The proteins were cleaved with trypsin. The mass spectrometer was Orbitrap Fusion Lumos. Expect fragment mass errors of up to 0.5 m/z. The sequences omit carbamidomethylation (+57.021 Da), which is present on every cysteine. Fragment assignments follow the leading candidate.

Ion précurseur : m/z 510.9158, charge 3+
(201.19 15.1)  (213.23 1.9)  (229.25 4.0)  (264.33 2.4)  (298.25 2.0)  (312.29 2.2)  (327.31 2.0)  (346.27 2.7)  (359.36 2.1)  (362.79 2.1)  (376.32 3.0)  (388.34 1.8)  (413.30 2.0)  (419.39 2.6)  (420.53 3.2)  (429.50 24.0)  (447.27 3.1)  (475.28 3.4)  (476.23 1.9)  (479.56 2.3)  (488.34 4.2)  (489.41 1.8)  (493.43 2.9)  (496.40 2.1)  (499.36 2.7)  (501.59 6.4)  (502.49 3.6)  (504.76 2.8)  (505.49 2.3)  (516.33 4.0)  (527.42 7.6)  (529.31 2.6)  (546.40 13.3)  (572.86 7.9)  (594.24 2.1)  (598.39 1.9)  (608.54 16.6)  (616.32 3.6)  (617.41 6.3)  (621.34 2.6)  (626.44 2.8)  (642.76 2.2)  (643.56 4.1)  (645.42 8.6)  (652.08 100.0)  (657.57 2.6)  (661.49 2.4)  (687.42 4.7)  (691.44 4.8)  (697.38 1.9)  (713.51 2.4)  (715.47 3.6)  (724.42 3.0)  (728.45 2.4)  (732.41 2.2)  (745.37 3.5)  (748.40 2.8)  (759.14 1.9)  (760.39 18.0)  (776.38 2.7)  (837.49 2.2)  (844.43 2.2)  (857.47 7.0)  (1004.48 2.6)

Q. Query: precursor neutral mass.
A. The expression (m/z − 1.00728) × 3 evaluates to 1529.726 Da.

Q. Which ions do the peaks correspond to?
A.
- 359.36: y3
- 527.42: y5
- 687.42: y6
- 572.86: y10++
- 608.54: y11++
- 652.08: y12++
- 844.43: b8
- 1004.48: b9
- 298.25: b3-H2O
- 201.19: a2

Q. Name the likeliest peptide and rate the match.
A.
#1 DLSAARDDCPAIAR	0.99